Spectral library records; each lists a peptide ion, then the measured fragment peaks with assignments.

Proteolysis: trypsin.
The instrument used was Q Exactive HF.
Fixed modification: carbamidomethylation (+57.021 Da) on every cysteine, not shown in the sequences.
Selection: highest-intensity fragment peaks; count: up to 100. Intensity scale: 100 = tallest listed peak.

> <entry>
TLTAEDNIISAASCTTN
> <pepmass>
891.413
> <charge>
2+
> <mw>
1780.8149
Peak, M/Z, I (%), label
1, 129.102, 45, 
2, 130.086, 21, 
3, 133.043, 41, immonium C(cam)
4, 133.061, 94, y1
5, 136.076, 48, 
6, 145.097, 18, 
7, 147.113, 27, 
8, 159.076, 36, 
9, 169.134, 18, 
10, 171.077, 19, 
11, 173.092, 32, 
12, 173.128, 15, 
13, 175.106, 14, 
14, 175.122, 27, 
15, 185.092, 37, 
16, 187.144, 100, a2
17, 197.129, 28, b2-H2O
18, 201.086, 17, 
19, 201.123, 23, 
20, 203.066, 18, 
21, 203.103, 51, 
22, 212.103, 17, internal SAA-H2O
23, 215.139, 86, b2
24, 216.099, 23, y2-H2O
25, 217.081, 36, y2-NH3
26, 230.114, 24, internal SAA
27, 234.109, 93, y2
28, 234.144, 19, 
29, 240.098, 20, 
30, 244.096, 29, 
31, 244.166, 16, 
32, 248.071, 34, 
33, 258.110, 27, 
34, 262.084, 31, 
35, 273.118, 17, 
36, 284.124, 15, internal TAE-H2O
37, 289.161, 15, 
38, 298.176, 38, b3-H2O
39, 299.135, 46, 
40, 301.095, 19, internal ASC-H2O
41, 302.135, 19, internal TAE
42, 307.142, 18, 
43, 316.189, 28, b3
44, 317.146, 55, y3-H2O
45, 319.106, 16, internal ASC
46, 327.127, 18, 
47, 331.107, 16, 
48, 335.158, 28, y3
49, 341.218, 16, internal NII
50, 343.160, 29, internal DNI
51, 345.124, 21, 
52, 369.212, 35, b4-H2O
53, 373.135, 24, 
54, 386.165, 17, 
55, 417.161, 35, internal TAED
56, 432.154, 37, 
57, 444.173, 16, 
58, 456.244, 16, internal DNII
59, 459.164, 26, 
60, 477.175, 19, y4-H2O
61, 483.217, 17, 
62, 485.180, 15, 
63, 495.186, 24, y4
64, 498.257, 32, b5-H2O
65, 503.189, 17, 
66, 509.269, 14, 
67, 516.264, 16, b5
68, 520.767, 18, 
69, 527.210, 23, 
70, 543.239, 19, 
71, 545.222, 27, 
72, 546.199, 15, 
73, 556.291, 27, 
74, 582.222, 19, y5
75, 613.281, 26, b6-H2O
76, 621.284, 22, 
77, 626.279, 26, 
78, 631.293, 23, b6
79, 644.287, 23, 
80, 653.259, 17, y6
81, 656.319, 15, 
82, 723.329, 15, 
83, 724.308, 16, 
84, 741.338, 42, 
85, 757.366, 18, 
86, 759.348, 33, 
87, 768.353, 33, 
88, 811.327, 14, y8
89, 822.397, 14, 
90, 834.406, 18, 
91, 840.409, 60, b8-H2O
92, 858.419, 57, b8
93, 876.406, 15, 
94, 881.436, 21, 
95, 882.427, 18, 
96, 953.475, 15, 
97, 954.503, 27, 
98, 971.481, 16, 
99, 1077.551, 39, 
100, 1083.541, 21, 
Estimated confidence: 99%

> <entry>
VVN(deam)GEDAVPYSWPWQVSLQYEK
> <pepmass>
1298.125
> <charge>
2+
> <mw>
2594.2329
Peak, M/Z, I (%), label
1, 187.071, 9, 
2, 199.144, 9, b2
3, 225.195, 5, 
4, 233.128, 9, 
5, 244.165, 7, 
6, 253.191, 6, 
7, 256.143, 7, 
8, 258.144, 8, y2-H2O
9, 261.122, 11, 
10, 270.180, 6, 
11, 276.155, 7, y2
12, 284.139, 14, 
13, 286.139, 26, internal DAV
14, 302.098, 29, internal N(deam)GE
15, 316.113, 7, internal EDA
16, 329.181, 6, internal SLQ
17, 330.144, 8, internal PYS-H2O
18, 348.154, 14, internal PYS
19, 357.140, 9, 
20, 371.118, 9, 
21, 373.128, 7, 
22, 383.154, 7, 
23, 385.208, 16, 
24, 397.166, 5, 
25, 399.113, 25, 
26, 401.166, 24, internal VN(deam)GE
27, 412.197, 57, internal PWQ
28, 415.180, 6, internal EDAV
29, 417.124, 42, internal N(deam)GED
30, 439.218, 17, y3
31, 442.154, 10, 
32, 452.131, 6, 
33, 460.164, 6, 
34, 470.146, 23, 
35, 471.167, 11, 
36, 472.197, 9, 
37, 480.171, 7, 
38, 483.276, 7, 
39, 488.161, 48, 
40, 498.182, 22, 
41, 500.236, 6, b5
42, 506.242, 8, 
43, 511.265, 33, internal PWQV
44, 516.196, 16, 
45, 523.216, 6, 
46, 524.199, 5, 
47, 534.234, 11, internal PYSW
48, 541.223, 23, 
49, 542.210, 22, 
50, 549.269, 7, y4-H2O
51, 550.251, 9, y4-NH3
52, 551.203, 6, 
53, 559.234, 30, 
54, 567.276, 16, y4
55, 569.217, 37, 
56, 571.273, 6, 
57, 587.229, 89, 
58, 597.248, 10, b6-H2O
59, 598.294, 12, internal PWQVS
60, 599.281, 6, 
61, 613.279, 5, 
62, 615.263, 9, b6
63, 633.302, 5, 
64, 640.294, 10, 
65, 641.278, 20, 
66, 658.302, 30, a7
67, 667.297, 6, 
68, 668.287, 28, b7-H2O
69, 680.362, 14, y5
70, 686.298, 66, b7
71, 693.372, 11, 
72, 697.343, 6, 
73, 711.385, 7, internal PWQVSL
74, 740.354, 8, 
75, 757.374, 7, a8
76, 766.365, 9, 
77, 767.390, 58, y6
78, 785.367, 14, b8
79, 839.441, 15, 
80, 866.460, 28, y7
81, 927.414, 6, 
82, 945.423, 11, 
83, 977.492, 11, y8-NH3
84, 994.520, 17, y8
85, 1002.496, 8, 
86, 1026.487, 8, 
87, 1044.490, 14, 
88, 1131.534, 12, 
89, 1180.594, 8, y9
90, 1244.596, 5, 
91, 1260.628, 9, y10-NH3
92, 1277.651, 100, y10
93, 1372.657, 5, 
94, 1463.731, 21, y11
95, 1550.765, 15, y12
96, 1619.852, 5, 
97, 1793.854, 11, y14-NH3
98, 1794.834, 7, 
99, 1810.888, 85, y14
100, 1812.848, 33, 
Estimated confidence: 95%

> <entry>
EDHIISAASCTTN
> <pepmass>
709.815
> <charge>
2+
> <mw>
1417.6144
Peak, M/Z, I (%), label
1, 105.066, 6, 
2, 110.071, 19, immonium H
3, 111.056, 2, 
4, 120.081, 4, 
5, 125.071, 4, 
6, 129.065, 2, 
7, 129.103, 6, 
8, 130.086, 5, 
9, 131.081, 3, internal SA-CO
10, 133.043, 29, immonium C(cam)
11, 133.061, 71, y1
12, 136.076, 4, 
13, 139.050, 2, 
14, 147.112, 4, 
15, 153.066, 7, 
16, 156.076, 8, 
17, 157.097, 5, 
18, 159.076, 11, internal SA
19, 171.076, 10, 
20, 173.128, 2, internal IS-CO
21, 175.106, 11, internal TT-CO
22, 185.092, 23, internal TT-H2O
23, 199.071, 8, 
24, 201.123, 4, internal IS
25, 203.102, 22, internal TT
26, 204.134, 2, 
27, 210.817, 7, 
28, 216.098, 13, y2-H2O
29, 217.081, 27, a2
30, 223.155, 7, internal HI-CO
31, 226.117, 6, 
32, 230.113, 2, internal SAA
33, 234.109, 55, y2
34, 240.097, 10, 
35, 244.074, 2, internal CT-H2O
36, 248.069, 11, internal SC
37, 251.149, 7, internal HI
38, 254.113, 5, 
39, 258.107, 5, 
40, 262.084, 5, internal CT
41, 273.121, 8, 
42, 299.135, 19, 
43, 301.095, 3, internal ASC-H2O
44, 317.145, 12, y3-H2O
45, 319.105, 4, internal ASC
46, 327.112, 2, 
47, 329.144, 4, 
48, 331.107, 2, 
49, 335.155, 6, y3
50, 336.131, 4, 
51, 342.200, 2, 
52, 345.120, 7, 
53, 364.125, 32, b3-H2O
54, 364.232, 4, internal HII
55, 366.176, 4, internal DHI
56, 368.199, 2, 
57, 369.691, 2, 
58, 374.684, 2, b7-H2O^2
59, 382.135, 100, b3
60, 383.691, 2, b7^2
61, 386.165, 4, 
62, 405.209, 7, 
63, 410.201, 5, b8-H2O^2
64, 419.210, 7, b8^2
65, 432.153, 6, 
66, 449.215, 11, 
67, 453.718, 5, b9-H2O^2
68, 459.166, 6, 
69, 462.727, 5, b9^2
70, 467.225, 17, a4
71, 477.211, 26, b4-H2O
72, 488.227, 5, 
73, 495.220, 78, b4
74, 503.188, 2, 
75, 562.291, 4, 
76, 566.276, 2, 
77, 580.304, 5, a5
78, 590.290, 14, b5-H2O
79, 593.335, 2, 
80, 608.303, 41, b5
81, 635.279, 6, 
82, 653.284, 4, 
83, 659.307, 7, 
84, 661.255, 2, 
85, 677.326, 15, b6-H2O
86, 692.326, 2, 
87, 695.334, 14, b6
88, 724.325, 7, 
89, 730.357, 8, 
90, 748.362, 33, b7-H2O
91, 766.371, 23, b7
92, 809.413, 4, a8
93, 811.344, 4, 
94, 819.394, 12, b8-H2O
95, 837.408, 38, b8
96, 888.413, 6, 
97, 906.427, 13, b9-H2O
98, 924.440, 14, b9
99, 975.452, 6, 
100, 1066.463, 2, b10-H2O
Estimated confidence: 99%